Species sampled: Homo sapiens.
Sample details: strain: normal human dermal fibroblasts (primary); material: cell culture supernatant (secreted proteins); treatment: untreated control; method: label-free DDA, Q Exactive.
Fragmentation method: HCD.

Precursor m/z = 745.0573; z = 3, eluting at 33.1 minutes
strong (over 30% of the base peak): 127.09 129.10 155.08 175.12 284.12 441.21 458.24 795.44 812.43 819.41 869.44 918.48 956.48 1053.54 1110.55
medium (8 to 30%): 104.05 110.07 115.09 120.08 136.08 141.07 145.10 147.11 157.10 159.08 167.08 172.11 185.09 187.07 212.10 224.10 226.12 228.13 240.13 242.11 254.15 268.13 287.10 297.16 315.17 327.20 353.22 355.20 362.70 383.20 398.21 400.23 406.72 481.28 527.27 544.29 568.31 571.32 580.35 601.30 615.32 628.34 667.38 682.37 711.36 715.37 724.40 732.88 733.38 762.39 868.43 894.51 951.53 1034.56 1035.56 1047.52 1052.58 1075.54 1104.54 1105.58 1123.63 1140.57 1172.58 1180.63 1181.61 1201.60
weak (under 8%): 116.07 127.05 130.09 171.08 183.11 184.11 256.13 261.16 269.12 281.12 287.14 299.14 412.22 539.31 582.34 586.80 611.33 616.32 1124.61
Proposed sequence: KGEPGVVGAVGTAGPSGPSGLPGER
Probability correct: 0.99
Modifications: none
Mass error: +0.1 ppm
Intensity explained: 65%
Bond coverage: 19 of 24
Measured neutral mass: 2232.150 Da
Order taken from the database: K1-E3, G5-V6, P22-E24
Interpreted peaks: int(PG-CO) at 127.09; int(GV-CO) at 129.10; int(GT-H2O) at 141.07; int(PG) at 155.08; int(GV) at 157.10; int(GT) at 159.08; int(PS-H2O) at 167.08; y1+ at 175.12; int(PS) at 185.09; int(GE) at 187.07; int(GPS-H2O) at 224.10; b5-H2O++ at 226.12; int(VGA) at 228.13; int(GPS) at 242.11; int(PGV) at 254.15; int(GEP) at 284.12; y2-NH3+ at 287.14; b3-H2O+ at 297.16; int(GPSG) at 299.14; b3+ at 315.17; int(VVGA) at 327.20; int(PGVV) at 353.22; int(PSGL) at 355.20; b8++ at 362.70; y8++ at 406.72; b4+ at 412.22; y4-NH3+ at 441.21; y4+ at 458.24; y11++ at 527.27; b6+ at 568.31; y5+ at 571.32; y6+ at 628.34; b7+ at 667.38; y7+ at 715.37; b8+ at 724.40; b9+ at 795.44; y8+ at 812.43; y9+ at 869.44; b10+ at 894.51; b11+ at 951.53; y10+ at 956.48; b12-H2O+ at 1034.56; b12-NH3+ at 1035.56; b12+ at 1052.58; y11+ at 1053.54; y12+ at 1110.55; b14+ at 1180.63